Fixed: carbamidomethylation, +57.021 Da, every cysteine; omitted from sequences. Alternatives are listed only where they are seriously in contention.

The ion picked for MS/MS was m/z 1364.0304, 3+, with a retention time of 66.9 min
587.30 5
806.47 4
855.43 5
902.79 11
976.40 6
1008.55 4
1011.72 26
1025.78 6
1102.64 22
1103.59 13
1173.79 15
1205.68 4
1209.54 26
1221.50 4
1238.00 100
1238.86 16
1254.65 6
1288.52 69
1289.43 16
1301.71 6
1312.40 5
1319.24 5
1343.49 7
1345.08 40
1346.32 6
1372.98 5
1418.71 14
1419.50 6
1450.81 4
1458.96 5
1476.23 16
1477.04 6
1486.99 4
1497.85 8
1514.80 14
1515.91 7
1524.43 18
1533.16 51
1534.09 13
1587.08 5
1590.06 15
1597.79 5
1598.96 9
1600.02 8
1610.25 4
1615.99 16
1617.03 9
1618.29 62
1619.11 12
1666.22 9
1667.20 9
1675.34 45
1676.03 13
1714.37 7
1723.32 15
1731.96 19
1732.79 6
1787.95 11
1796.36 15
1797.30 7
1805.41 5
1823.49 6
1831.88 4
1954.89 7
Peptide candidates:
- AVEQAELNGLNDFLTGPN(deam)AIAFSTEDVVAPAKVLNDFAK [60%]
- AVEQAELNGLNDFLTGPNAIAFSTEDVVAPAKVLN(deam)DFAK [5%]
Observed mass: 4089.069 Da
Peak annotations, assuming the first: 806.47 (y7), 855.43 (b8), 902.79 (y17++), 1008.55 (b10-NH3), 1011.72 (y19++), 1025.78 (b10), 1102.64 (y10), 1103.59 (y10 isotope), 1173.79 (y11), 1209.54 (y23++), 1238.00 (y24++ or b24++), 1254.65 (b12), 1288.52 (y25++), 1345.08 (y26++), 1418.71 (y27++), 1476.23 (y28++), 1486.99 (y14), 1497.85 (b14-NH3), 1514.80 (b14), 1515.91 (b14 isotope), 1524.43 (y29-H2O++), 1533.16 (y29++), 1590.06 (y30++), 1598.96 (y15-NH3 or b15-NH3), 1615.99 (y15), 1617.03 (y15 isotope), 1618.29 (y31++), 1675.34 (y32++), 1731.96 (y33++), 1796.36 (y34++)

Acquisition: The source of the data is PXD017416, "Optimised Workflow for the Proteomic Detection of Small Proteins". Derived from Bacillus subtilis subsp. subtilis str. 168. The enzyme used for digestion was trypsin. For these spectra the fragmentation method was CID. Fragment masses are of low resolution, good to about 0.5 m/z.